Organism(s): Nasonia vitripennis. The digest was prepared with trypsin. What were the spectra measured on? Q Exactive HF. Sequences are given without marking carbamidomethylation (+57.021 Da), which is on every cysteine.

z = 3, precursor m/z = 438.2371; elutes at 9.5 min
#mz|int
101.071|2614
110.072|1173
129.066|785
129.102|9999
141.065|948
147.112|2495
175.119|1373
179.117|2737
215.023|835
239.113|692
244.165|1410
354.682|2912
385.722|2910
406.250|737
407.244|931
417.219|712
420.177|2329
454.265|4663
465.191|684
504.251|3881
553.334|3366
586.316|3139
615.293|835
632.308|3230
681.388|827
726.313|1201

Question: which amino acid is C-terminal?
Arginine (R)

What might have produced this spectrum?
KPEVVQQSQNR
Estimated confidence: 99%

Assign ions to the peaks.
175.12 [y1], 417.22 [y3], 504.25 [y4], 632.31 [y5], 454.27 [b4], 553.33 [b5], 681.39 [b6], 101.07 [imm Q]

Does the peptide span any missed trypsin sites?
No, none.